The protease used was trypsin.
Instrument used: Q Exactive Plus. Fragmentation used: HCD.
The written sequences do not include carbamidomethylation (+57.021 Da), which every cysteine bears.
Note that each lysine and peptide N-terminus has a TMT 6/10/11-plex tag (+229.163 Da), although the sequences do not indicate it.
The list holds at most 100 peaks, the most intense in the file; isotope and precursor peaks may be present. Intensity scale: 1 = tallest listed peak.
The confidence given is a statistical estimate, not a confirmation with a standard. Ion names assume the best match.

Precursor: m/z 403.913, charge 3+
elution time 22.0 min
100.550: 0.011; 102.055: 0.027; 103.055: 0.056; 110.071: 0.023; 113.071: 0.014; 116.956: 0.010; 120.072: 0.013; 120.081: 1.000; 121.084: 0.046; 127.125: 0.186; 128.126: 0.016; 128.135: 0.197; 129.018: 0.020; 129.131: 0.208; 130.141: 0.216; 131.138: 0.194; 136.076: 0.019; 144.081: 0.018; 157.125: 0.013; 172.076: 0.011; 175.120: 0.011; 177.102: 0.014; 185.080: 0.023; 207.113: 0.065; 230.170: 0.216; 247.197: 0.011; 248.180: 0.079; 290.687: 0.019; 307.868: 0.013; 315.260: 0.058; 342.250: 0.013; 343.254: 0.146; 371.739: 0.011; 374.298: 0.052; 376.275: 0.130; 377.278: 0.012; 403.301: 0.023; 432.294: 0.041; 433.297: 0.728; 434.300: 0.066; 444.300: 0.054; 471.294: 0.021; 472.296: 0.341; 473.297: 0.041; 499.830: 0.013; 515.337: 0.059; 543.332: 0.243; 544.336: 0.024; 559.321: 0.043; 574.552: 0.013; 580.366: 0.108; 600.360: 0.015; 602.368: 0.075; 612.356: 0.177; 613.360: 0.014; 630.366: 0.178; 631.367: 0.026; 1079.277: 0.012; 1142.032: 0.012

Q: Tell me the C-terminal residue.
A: Lysine, K.

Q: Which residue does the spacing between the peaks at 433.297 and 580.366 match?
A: Delta = 147.069; match: phenylalanine (F) (residue mass 147.068).

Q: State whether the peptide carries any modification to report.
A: No modifications to list.

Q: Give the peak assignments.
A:
376.275: y1
433.297: y2
580.366: y3
290.687: y3(2+)
343.254: b1
472.296: b2
543.332: b3
630.366: b4
612.356: b4-18
315.260: a1
444.300: a2
515.337: a3
602.368: a4
102.055: immonium E
120.081: immonium F
230.170: cleaved tag
127.125: reporter
128.126: reporter
128.135: reporter
129.131: reporter
130.141: reporter
131.138: reporter
121.084: immonium F isotope
377.278: y1 isotope
434.300: y2 isotope
473.297: b2 isotope
544.336: b3 isotope
613.360: b4-18 isotope
631.367: b4 isotope

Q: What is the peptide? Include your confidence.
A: LEASFGK (99%)

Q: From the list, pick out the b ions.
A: b1, b2, b3 and b4.

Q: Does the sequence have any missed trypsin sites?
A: It has none.

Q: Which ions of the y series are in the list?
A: y1, y2 and y3.